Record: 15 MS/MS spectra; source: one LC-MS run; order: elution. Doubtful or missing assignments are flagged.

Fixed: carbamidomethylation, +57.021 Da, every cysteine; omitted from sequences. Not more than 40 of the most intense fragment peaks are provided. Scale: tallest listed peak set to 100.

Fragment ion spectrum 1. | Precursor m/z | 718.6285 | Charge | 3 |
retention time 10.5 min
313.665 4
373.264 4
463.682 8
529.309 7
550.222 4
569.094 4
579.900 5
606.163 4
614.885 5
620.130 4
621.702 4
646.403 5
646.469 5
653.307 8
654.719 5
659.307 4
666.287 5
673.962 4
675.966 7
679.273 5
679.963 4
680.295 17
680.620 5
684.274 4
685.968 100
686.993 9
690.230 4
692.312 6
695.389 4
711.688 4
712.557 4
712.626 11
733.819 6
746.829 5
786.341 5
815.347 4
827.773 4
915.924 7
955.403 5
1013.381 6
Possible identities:
1. KSSS[+79.9663]ISEEKGDS[+79.9663]DDEKPR: 0.15
2. KS[+79.9663]SSISEEKGDS[+79.9663]DDEKPR: 0.15
3. KSSSIS[+79.9663]EEKGDS[+79.9663]DDEKPR: 0.10
4. KSS[+79.9663]SISEEKGDS[+79.9663]DDEKPR: 0.10
Annotation, assuming the first:
precursor-98^3	685.968
precursor-18^3	712.626
y7^2	463.682
y4	529.309
y17^2	1013.381
y5-18^2	313.665

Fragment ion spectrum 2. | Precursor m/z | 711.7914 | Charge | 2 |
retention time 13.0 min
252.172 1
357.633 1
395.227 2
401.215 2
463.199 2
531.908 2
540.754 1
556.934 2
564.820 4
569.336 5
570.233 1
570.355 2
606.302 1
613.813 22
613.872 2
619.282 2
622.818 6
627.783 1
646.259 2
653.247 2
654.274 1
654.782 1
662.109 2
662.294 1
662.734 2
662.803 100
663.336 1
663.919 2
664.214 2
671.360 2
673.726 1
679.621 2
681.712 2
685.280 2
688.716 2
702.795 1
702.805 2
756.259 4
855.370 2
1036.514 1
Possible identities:
1. DREPHGYS[+79.9663]PER: 0.80
Annotation:
precursor-98^2	662.803
b7	855.370
y3	401.215
y10^2 isotope	654.782
precursor-18^2	702.795
y5-17^2	357.633
y10^2	654.274

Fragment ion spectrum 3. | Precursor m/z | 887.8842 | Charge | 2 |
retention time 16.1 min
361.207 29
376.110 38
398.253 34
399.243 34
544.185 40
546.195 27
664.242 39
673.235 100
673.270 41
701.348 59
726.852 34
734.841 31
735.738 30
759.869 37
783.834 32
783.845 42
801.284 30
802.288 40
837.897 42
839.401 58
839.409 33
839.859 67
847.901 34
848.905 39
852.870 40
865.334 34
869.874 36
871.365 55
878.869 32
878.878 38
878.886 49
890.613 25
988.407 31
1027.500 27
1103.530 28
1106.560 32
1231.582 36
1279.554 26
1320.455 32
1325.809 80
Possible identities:
1. AHS[+79.9663]PAEGASVESSSPGPK: 0.90
Annotation:
b6	673.235
b5	544.185
precursor-18^2	878.878
y13	1231.582
y16^2	783.834
y16-98^2	734.841
b8	801.284
y11-18	1027.500
b14-98	1279.554

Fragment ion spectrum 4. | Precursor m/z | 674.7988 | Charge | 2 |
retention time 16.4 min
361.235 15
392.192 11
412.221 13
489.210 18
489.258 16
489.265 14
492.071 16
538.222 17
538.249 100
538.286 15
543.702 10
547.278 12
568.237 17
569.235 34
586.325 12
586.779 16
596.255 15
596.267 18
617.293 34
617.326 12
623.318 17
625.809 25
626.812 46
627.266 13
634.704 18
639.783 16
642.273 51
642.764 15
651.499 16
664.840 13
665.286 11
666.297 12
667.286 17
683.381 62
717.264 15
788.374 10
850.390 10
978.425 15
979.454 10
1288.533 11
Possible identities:
1. ASDPQS[+79.9663]PPQVSR: 0.90
Annotation:
y9^2	538.249
y6	683.381
precursor-98^2	625.809
b6-98	568.237
y8	978.425
y9-98^2	489.265
y5	586.325
precursor-17^2	666.297
b7-98	665.286
y7	850.390

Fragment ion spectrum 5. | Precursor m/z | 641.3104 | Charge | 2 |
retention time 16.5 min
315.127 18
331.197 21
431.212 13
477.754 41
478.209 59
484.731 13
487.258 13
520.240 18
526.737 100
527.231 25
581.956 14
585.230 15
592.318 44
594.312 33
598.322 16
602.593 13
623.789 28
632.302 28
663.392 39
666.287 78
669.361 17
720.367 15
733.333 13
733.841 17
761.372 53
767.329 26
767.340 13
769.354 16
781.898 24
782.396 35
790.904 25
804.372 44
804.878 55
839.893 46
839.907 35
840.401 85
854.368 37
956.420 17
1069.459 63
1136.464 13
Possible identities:
1. VLSQSTPGT[+79.9663]PSK: 0.85
2. VLSQSTPGTPS[+79.9663]K: 0.05
Annotation, assuming the first:
y6	666.287
y10	1069.459
precursor-98^2	592.318
y8	854.368
precursor-18^2	632.302
y7	767.329
y3	331.197
y7-98	669.361
b6-18	598.322

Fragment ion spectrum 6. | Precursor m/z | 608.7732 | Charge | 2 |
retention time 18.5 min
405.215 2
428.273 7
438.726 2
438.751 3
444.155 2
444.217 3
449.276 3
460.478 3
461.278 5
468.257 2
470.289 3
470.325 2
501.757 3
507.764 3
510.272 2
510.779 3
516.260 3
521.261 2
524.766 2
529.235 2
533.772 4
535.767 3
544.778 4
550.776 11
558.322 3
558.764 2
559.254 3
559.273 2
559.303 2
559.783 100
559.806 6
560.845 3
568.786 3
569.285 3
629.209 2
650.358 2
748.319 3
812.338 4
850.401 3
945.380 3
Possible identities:
1. SLSY[+79.9663]EEPRR: 0.25
2. SLS[+79.9663]YEEPRR: 0.15
3. S[+79.9663]LSYEEPRR: 0.15
Annotation, assuming the first:
precursor-98^2	559.783
y3	428.273
int LSY[+79.9663]	444.155

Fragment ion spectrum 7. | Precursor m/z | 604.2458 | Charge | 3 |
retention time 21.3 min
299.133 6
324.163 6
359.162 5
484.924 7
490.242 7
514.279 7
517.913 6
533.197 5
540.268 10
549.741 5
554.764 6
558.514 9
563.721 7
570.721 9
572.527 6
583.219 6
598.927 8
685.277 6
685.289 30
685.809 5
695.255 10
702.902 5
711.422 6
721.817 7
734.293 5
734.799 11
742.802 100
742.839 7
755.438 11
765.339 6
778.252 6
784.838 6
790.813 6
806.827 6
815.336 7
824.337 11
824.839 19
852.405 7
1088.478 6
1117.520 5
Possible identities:
1. YYDSRPGGYGY[+79.9663]GYGR: 0.45
2. YYDSRPGGYGYGY[+79.9663]GR: 0.40
Annotation, assuming the first:
y13^2	742.802
b5	685.289
y14^2 isotope	824.839
y14^2	824.337
y5	695.255
y10^2	563.721
y14-18^2	815.336
y13-17^2	734.293
b10-18^2	549.741

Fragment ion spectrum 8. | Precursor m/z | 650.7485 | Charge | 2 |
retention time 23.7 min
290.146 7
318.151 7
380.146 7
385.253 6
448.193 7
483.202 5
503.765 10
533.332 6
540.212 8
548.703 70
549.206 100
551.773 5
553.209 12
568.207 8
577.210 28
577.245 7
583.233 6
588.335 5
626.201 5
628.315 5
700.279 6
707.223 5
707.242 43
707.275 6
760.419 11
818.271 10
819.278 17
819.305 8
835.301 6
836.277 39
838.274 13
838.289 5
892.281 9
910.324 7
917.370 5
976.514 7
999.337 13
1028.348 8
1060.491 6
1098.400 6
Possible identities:
1. FGPYESY[+79.9663]DSR: 0.98
Annotation:
y8^2	548.703
y5	707.242
y6	836.277
y9^2	577.210
y7	999.337
y6-18	818.271
y9-18^2	568.207
int YES	380.146

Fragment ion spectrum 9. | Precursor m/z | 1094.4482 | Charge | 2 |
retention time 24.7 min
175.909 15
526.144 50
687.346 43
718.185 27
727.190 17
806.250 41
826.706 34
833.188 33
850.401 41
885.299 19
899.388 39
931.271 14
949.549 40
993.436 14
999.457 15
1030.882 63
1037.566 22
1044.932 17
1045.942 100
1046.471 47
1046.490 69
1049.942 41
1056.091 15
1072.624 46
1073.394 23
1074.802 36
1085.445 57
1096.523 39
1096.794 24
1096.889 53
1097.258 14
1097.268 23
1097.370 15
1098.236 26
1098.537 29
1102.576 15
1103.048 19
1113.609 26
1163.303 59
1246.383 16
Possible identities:
1. T[+79.9663]ECCSDAGDSPLKPVSCPK: 0.45
2. TECCSDAGDS[+79.9663]PLKPVSCPK: 0.05
3. TECCS[+79.9663]DAGDSPLKPVSCPK: 0.05
Annotation, assuming the first:
b10	1163.303
precursor-18^2	1085.445
y6	687.346
y16-18^2	850.401
b7-98	806.250
b6	833.188

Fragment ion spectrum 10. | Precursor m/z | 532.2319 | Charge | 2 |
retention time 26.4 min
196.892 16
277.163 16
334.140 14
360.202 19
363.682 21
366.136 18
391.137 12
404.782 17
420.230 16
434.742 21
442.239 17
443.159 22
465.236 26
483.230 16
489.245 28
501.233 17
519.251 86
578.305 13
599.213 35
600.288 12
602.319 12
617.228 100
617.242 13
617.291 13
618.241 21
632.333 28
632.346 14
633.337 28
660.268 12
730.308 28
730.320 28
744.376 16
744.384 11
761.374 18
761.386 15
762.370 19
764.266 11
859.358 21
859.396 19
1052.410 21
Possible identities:
1. GFELSSS[+79.9663]TR: 0.55
2. GFELSSST[+79.9663]R: 0.15
3. GFELSS[+79.9663]STR: 0.10
4. GFELS[+79.9663]SSTR: 0.05
Annotation, assuming the first:
y5	617.228
y5-98	519.251
y5-18	599.213
y6	730.308
y6-98	632.333
y3	443.159
y7	859.358
y7-98	761.374
precursor-98^2	483.230
b3	334.140

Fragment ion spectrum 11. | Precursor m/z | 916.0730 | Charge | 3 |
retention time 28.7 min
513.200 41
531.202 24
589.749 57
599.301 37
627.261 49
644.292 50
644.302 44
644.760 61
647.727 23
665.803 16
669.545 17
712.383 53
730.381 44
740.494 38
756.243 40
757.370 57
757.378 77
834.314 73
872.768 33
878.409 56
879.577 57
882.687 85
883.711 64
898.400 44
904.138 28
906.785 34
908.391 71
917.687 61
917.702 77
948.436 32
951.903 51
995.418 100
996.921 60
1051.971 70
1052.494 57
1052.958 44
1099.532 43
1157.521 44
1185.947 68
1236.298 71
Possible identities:
1. ASEENLLSSSSVPSADRDSS[+79.9663]PTTNSK: 0.30
2. ASEENLLSSSSVPSADRDS[+79.9663]SPTTNSK: 0.10
3. ASEENLLSSSSVPS[+79.9663]ADRDSSPTTNSK: 0.05
Annotation, assuming the first:
y19^2	995.418
y17^2	908.391
y20^2	1051.971
b7	757.370
y18^2	951.903
b6	644.292
b6-17	627.261
b5-18	513.200
b5	531.202

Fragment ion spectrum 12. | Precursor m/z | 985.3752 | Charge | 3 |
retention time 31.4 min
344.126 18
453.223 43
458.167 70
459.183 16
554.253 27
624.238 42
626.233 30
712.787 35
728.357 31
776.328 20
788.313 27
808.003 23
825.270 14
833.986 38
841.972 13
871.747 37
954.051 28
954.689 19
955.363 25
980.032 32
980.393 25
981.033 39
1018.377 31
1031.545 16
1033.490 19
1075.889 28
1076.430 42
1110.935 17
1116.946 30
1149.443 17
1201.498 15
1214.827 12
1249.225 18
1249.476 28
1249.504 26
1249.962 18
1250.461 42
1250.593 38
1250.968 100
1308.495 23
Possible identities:
1. GGGGYGGSGDGYNGFGNDGGYGGGGPGY[+79.9663]SGGSR: 0.35
2. GGGGYGGSGDGYNGFGNDGGY[+79.9663]GGGGPGYSGGSR: 0.10
3. GGGGYGGSGDGYNGFGNDGGYGGGGPGYS[+79.9663]GGSR: 0.10
Annotation, assuming the first:
y13^2	626.233
y14	1308.495
y9^2	459.183

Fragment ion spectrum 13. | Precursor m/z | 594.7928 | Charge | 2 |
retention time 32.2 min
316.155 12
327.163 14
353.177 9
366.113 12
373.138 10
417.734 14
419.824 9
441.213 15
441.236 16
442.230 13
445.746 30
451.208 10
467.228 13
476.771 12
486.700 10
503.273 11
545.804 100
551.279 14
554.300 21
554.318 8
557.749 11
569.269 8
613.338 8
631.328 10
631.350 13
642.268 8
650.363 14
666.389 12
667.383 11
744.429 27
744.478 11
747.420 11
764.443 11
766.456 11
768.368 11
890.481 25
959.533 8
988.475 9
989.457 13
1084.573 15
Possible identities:
1. SLGS[+79.9663]PLLHER: 0.99
Annotation:
precursor-98^2	545.804
y8-98^2	445.746
y8-98	890.481
y4	554.300
y3	441.213
y9^2	551.279
y5-17	650.363
b4-98	327.163
y5	667.383
y6-17	747.420
y6	764.443
y8	988.475

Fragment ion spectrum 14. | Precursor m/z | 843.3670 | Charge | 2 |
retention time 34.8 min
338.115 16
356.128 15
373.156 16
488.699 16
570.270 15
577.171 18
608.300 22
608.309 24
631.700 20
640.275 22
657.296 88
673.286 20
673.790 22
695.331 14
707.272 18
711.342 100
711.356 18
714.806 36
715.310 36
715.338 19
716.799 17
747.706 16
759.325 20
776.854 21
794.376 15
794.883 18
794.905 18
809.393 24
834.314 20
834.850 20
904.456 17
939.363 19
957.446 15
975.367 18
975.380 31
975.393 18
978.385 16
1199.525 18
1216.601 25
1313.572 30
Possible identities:
1. WADPQISESNFS[+79.9663]PK: 0.45
2. WADPQISES[+79.9663]NFSPK: 0.10
3. WADPQIS[+79.9663]ESNFSPK: 0.05
Annotation, assuming the first:
b6	711.342
y11^2	657.296
y12^2 isotope	715.310
y12^2	714.806
y8	975.380
y11	1313.572
y11-98^2	608.300
precursor-17^2	834.850
precursor-98^2 isotope	794.883
b3	373.156
precursor-98^2	794.376

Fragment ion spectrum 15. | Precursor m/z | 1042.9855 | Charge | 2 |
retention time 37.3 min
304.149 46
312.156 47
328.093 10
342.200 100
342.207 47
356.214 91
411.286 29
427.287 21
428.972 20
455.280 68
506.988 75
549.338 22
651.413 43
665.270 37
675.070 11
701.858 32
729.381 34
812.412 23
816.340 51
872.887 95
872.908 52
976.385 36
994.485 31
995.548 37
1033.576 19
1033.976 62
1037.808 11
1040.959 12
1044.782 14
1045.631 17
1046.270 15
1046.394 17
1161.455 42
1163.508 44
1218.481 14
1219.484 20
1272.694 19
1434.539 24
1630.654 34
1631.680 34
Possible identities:
1. IEVLPVDTGAGGY[+79.9663]SGNSGSPK: 0.75
2. IEVLPVDTGAGGYSGNSGS[+79.9663]PK: 0.10
Annotation, assuming the first:
b3	342.200
b4	455.280
precursor-18^2	1033.976
int PVD	312.156
b6	651.413
y12	1161.455
b10	995.548
y9	976.385
y17	1630.654
y15	1434.539
y13 isotope	1219.484
y13	1218.481

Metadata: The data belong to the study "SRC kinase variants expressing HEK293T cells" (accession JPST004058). The material is from Homo sapiens. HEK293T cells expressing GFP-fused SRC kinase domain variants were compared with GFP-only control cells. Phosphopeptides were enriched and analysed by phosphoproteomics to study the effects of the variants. The sample: strain: HEK293T; material: cell lysate; extract: TiO2 phosphopeptide enrichment. Proteins were digested with trypsin.